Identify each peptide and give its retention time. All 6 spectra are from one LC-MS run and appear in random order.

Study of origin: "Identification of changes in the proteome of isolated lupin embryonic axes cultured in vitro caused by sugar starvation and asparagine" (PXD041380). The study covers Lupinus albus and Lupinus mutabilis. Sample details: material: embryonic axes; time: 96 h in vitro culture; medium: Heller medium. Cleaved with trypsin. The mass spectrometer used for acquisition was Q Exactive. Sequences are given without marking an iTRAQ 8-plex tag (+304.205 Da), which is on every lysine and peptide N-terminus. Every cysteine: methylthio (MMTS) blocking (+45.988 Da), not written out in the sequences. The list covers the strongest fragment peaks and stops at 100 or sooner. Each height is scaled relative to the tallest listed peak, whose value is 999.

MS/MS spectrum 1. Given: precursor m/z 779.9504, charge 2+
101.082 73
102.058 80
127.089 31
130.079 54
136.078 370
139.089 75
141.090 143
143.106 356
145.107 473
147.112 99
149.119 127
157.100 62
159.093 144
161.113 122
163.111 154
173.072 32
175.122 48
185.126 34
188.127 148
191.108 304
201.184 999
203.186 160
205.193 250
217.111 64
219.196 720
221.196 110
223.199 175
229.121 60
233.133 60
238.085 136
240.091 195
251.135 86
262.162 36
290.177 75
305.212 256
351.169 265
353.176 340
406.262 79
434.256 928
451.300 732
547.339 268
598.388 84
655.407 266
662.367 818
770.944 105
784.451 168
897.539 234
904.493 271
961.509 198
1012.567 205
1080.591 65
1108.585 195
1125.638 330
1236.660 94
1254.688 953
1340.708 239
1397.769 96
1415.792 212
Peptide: EIDIEGFK
Conf.: very high, 99%
Also possible: -
Ion assignments:
305.212: tag ion
406.262: a1
434.256: b1
547.339: b2
598.388: y2
655.407: y3
662.367: b3
770.944: precursor-H2O²⁺
784.451: y4
897.539: y5
904.493: b5
961.509: b6
1012.567: y6
1080.591: a7
1108.585: b7
1125.638: y7
Eluted at 85.4 min

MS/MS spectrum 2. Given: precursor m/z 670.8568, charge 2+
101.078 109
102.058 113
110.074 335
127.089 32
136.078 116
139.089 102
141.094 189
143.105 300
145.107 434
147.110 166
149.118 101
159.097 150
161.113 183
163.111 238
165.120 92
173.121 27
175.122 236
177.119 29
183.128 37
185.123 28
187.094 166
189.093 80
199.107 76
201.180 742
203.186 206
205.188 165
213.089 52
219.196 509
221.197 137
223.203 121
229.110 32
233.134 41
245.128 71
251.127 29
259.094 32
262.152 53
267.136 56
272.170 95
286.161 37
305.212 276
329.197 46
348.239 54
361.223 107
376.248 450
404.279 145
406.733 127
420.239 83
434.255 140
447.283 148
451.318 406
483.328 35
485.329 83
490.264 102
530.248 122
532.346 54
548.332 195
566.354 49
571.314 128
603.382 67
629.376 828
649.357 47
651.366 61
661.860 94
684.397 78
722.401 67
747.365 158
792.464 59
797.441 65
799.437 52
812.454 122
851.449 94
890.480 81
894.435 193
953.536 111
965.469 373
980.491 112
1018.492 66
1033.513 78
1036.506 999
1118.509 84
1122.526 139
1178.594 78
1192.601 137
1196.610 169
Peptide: AAFGAEEVSR
Conf.: very high, 99%
Also possible: -
Ion assignments:
175.122: y1
245.128: y2-NH3
262.152: y2
305.212: tag ion
361.223: y3
376.248: b1
447.283: b2
490.264: y4
566.354: a3
651.366: b4
661.860: precursor-H2O²⁺
722.401: b5
747.365: y7
851.449: b6
894.435: y8
965.469: y9
980.491: b7
Eluted at 40.2 min

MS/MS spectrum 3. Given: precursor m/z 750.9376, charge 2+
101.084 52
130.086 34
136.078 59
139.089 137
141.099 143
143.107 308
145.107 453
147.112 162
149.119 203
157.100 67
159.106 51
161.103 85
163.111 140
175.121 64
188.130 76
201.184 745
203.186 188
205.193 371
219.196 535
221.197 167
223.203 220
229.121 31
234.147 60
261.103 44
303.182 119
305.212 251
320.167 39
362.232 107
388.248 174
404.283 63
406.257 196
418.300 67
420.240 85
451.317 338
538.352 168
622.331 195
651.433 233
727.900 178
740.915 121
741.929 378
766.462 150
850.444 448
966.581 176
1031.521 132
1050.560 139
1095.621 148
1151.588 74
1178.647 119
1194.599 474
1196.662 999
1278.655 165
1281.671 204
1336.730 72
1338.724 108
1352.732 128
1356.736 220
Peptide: TESIDLSK
Conf.: very high, 99%
Also possible: -
Ion assignments:
305.212: tag ion
406.257: b1
451.317: y1
538.352: y2
622.331: b3
651.433: y3
741.929: precursor-H2O²⁺
766.462: y4
850.444: b5
966.581: y6
1050.560: b7
1095.621: y7
Eluted at 49.0 min

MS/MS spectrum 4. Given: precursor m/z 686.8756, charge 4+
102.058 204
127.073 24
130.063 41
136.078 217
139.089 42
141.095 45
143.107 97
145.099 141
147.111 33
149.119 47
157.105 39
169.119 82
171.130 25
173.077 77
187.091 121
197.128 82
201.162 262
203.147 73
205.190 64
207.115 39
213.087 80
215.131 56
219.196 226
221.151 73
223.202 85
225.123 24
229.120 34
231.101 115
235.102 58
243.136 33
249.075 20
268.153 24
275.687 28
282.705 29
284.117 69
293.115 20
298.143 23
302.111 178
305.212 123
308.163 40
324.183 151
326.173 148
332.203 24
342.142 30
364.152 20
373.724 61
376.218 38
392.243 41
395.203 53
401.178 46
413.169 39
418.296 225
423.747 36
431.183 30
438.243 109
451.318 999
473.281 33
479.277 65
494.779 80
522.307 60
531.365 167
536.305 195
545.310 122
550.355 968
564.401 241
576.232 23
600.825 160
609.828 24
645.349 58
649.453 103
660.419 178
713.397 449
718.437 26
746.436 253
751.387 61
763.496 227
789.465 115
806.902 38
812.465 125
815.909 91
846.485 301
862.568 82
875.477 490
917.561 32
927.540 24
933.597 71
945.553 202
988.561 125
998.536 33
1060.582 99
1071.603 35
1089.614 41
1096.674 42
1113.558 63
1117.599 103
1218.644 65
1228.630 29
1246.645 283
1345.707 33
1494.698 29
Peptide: SSAPVELTEAETEYAVNVVK
Conf.: very high, 99%
Also possible: -
Ion assignments:
136.078: imm(Y)
305.212: tag ion
308.163: PVE-H2O internal
326.173: PVE internal
364.152: EYA internal
392.243: b1
451.318: y1
479.277: b2
649.453: y3
718.437: a5
746.436: b5
763.496: y4
862.568: y5
875.477: b6
933.597: y6
988.561: b7
1071.603: b8-H2O
1089.614: b8
1096.674: y7
1218.644: b9
Eluted at 116.9 min

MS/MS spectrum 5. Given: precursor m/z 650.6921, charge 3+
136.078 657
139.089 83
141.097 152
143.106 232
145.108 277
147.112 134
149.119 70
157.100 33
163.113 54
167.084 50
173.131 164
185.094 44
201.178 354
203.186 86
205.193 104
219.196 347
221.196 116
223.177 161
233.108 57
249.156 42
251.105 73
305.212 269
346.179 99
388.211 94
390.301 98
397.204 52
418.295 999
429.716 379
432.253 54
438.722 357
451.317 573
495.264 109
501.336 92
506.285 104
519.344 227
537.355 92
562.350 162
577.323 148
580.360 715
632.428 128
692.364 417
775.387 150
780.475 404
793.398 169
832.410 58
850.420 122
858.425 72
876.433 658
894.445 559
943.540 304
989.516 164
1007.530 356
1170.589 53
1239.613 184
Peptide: NSADTTIYSIEK
Conf.: very high, 99%
Also possible: -
Ion assignments:
305.212: tag ion
451.317: y1
506.285: b2
562.350: y2-H2O
577.323: b3
580.360: y2
775.387: b5-H2O
780.475: y4
793.398: b5
876.433: b6-H2O
894.445: b6
943.540: y5
989.516: b7-H2O
1007.530: b7
1170.589: b8
1239.613: b9-H2O
Eluted at 60.7 min

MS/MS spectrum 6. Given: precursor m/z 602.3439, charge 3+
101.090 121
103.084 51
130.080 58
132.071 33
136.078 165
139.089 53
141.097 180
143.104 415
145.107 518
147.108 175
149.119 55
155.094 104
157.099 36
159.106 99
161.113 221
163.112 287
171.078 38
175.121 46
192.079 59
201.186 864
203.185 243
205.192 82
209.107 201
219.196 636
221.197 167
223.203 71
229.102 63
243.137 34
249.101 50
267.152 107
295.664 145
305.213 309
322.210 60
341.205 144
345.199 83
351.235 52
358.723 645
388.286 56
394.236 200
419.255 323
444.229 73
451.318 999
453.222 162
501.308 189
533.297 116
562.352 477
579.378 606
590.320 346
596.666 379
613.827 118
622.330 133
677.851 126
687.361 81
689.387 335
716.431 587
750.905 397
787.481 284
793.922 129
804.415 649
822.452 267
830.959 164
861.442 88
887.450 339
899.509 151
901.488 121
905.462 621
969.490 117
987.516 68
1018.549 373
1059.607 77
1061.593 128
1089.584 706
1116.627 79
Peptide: NNGVDTLAHQK
Conf.: very high, 99%
Also possible: -
Ion assignments:
305.213: tag ion
358.723: y3²⁺
394.236: y4²⁺
419.255: b1
451.318: y1
501.308: y6²⁺
533.297: b2
562.352: y2-NH3
579.378: y2
590.320: b3
596.666: precursor-NH3³⁺
613.827: b9²⁺
677.851: b10²⁺
689.387: b4
716.431: y3
787.481: y4
804.415: b5
887.450: b6-H2O
905.462: b6
1018.549: b7
1061.593: a8
1089.584: b8
1116.627: y7
Eluted at 29.0 min